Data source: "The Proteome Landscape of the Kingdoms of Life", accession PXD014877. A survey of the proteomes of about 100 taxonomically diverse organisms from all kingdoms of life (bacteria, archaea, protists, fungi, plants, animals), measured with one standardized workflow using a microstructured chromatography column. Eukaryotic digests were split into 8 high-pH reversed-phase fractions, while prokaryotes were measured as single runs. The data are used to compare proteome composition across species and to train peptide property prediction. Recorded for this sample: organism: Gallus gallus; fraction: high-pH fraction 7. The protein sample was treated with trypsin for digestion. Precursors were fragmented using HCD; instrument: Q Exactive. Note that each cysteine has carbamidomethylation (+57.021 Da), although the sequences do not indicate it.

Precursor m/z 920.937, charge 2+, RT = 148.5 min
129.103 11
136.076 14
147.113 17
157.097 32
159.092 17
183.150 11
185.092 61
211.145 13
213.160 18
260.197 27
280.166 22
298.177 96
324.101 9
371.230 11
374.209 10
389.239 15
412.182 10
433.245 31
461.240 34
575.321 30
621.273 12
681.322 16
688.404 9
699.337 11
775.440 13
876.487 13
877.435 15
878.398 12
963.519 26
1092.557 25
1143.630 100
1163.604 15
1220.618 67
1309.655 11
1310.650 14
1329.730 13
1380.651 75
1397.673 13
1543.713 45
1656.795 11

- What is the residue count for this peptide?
  Its length is 16 residues.

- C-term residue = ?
  K (lysine).

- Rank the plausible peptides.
  SPLYCGAESTSLWELK
Confidence: 90%

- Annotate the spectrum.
  298.177 b3
1380.651 y12
1220.618 y11
185.092 b2
1543.713 y13
461.240 b4
157.097 a2
433.245 a4
575.321 y4
260.197 y2
963.519 y8
1092.557 y9
280.166 b3-H2O
147.113 y1
159.092 imm W
389.239 y3
1163.604 y10
877.435 y15 2+
136.076 imm Y
211.145 PL internal
775.440 y6
876.487 y7
621.273 b5
371.230 y3-H2O
129.103 y1-H2O
183.150 PL-CO internal
1656.795 y14
374.209 PLY internal
324.101 YC internal
688.404 y5

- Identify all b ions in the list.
  b2, b3, b4 and b5.

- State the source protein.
  CCAAT/enhancer-binding protein zeta (RCJMB04_24e3, Q5ZIQ7, Gallus gallus), residues 718 to 733 (not unique: other genes encoding it, 2).